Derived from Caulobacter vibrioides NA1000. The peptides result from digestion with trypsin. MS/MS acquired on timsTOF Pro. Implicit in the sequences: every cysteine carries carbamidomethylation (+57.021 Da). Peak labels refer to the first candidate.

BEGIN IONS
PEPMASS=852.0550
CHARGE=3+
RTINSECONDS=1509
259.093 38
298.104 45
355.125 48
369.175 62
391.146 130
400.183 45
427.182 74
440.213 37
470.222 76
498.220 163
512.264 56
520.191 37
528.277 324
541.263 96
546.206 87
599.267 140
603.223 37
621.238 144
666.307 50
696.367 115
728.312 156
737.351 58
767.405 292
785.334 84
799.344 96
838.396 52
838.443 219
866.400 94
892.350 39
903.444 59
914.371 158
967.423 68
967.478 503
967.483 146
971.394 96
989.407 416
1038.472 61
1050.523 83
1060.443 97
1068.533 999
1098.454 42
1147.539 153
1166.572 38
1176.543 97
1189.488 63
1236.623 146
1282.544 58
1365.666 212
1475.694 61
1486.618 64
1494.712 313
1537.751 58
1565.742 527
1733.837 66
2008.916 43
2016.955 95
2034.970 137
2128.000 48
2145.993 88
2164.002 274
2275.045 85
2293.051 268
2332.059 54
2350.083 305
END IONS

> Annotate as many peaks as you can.
internal EE (259.09), b4-NH3 (369.18), y4 (391.15), internal PAEE (427.18), b5-NH3 (440.21), internal PAAET (470.22), internal PAEEA (498.22), y5 (520.19), b6 (528.28), internal PAAAET (541.26), internal PAAETE (599.27), y6-H2O (603.22), y6 (621.24), b8 (696.37), b9 (767.41), b10 (838.44), y9 (892.35), b11 (967.48), y10-H2O (971.39), y10 (989.41), b12-H2O (1050.52), y11 (1060.44), b12 (1068.53), y12 (1189.49), b14 (1236.62), b15 (1365.67), y15 (1486.62), b16 (1494.71), a17 (1537.75), b17 (1565.74), b19 (1733.84), b22-H2O (2016.96), b22 (2034.97), b23-H2O (2145.99), b23 (2164.00), b24-H2O (2275.05), b24 (2293.05), b25-H2O (2332.06), b25 (2350.08)

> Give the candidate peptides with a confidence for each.
KAGEAAPAAAETPAEEAPAAETEEGEG (very strong, 99%)

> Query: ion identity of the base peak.
At m/z 1068.533: b12, corresponding to the first 12 residues (KAGEAAPAAAET), charge 1+.

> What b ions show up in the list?
b6, b8, b9, b10, b11, b12, b14, b15, b16, b17, b19, b22, b23, b24 and b25.

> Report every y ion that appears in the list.
y4, y5, y6, y9, y10, y11, y12 and y15.

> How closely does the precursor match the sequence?
Error in ppm: +3.0 (calculated m/z 852.0524).